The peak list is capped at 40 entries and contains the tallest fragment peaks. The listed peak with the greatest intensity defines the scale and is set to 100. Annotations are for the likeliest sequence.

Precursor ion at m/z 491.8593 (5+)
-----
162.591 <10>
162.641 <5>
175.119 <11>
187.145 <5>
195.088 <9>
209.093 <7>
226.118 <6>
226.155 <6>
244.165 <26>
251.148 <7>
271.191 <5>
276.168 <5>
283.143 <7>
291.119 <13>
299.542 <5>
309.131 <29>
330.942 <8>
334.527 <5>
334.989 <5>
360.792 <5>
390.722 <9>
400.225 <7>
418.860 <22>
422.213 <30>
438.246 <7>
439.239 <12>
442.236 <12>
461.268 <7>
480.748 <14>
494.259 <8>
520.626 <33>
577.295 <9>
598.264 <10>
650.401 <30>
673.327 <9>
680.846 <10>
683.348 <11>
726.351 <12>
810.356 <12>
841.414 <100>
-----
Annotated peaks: {"244.165": "y2 +PK", "673.327": "y5 +YEH", "841.414": "y7 +PA", "195.088": "b2 +HG", "309.131": "b3 +N", "422.213": "b4 +L", "810.356": "b7 +C[Carbamidomethyl]LD", "226.155": "y2-H2O", "726.351": "y6-H2O", "291.119": "b3-H2O", "251.148": "internal-LH", "598.264": "internal-PAYEH"}
Rank 1: HGNLC[Carbamidomethyl]LDKINALHKPAYEHPK
Certainty: 90%
Elemental formula: C109H171N33O30S
Matched intensity: 48%
Bond coverage: 7 of 20
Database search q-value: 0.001

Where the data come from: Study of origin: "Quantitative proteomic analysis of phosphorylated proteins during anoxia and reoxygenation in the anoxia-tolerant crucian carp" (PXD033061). This sample is of Carassius carassius origin. Conditions of this sample: material: brain; extract: phosphopeptides (TiO2 enrichment). Protein cleavage by trypsin. Acquisition was done on Q Exactive.